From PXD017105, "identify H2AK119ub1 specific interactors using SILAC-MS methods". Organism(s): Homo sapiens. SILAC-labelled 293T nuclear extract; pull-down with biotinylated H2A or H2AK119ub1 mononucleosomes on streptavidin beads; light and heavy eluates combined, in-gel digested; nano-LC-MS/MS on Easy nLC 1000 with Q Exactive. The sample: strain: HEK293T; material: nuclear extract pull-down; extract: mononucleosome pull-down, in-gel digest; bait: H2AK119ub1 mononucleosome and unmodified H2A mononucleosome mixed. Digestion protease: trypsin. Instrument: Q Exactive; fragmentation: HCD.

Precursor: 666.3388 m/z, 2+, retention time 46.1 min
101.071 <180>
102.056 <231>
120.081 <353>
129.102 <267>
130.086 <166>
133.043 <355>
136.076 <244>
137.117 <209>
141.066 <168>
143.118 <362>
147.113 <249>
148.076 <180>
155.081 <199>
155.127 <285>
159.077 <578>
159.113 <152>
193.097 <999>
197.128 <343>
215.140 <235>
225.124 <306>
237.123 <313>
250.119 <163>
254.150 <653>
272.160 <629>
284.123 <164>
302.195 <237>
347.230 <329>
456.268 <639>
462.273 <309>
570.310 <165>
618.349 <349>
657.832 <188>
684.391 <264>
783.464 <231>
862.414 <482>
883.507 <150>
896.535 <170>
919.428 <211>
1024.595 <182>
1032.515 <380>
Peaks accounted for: {"147.11": "y(1)+ +K", "347.23": "y(3)+ +SL", "618.35": "y(6)+ +GVD", "862.41": "y(8)+ +DE", "1032.52": "y(10)+ +GL", "129.10": "y(1)-H2O+", "130.09": "y(1)-NH3+", "159.08": "a(1)+", "272.16": "a(2)+", "657.83": "precursor-NH3++", "102.06": "imm(E)"}
Peptide call: [+57.0215]-ELGLDEGVDSLK
Estimated confidence: 20%
Alternatives: E[+57.0215]LGLDEGVDSLK 10%
Too few site-determining ions to place the modification firmly.
Observed mass: 1330.663 Da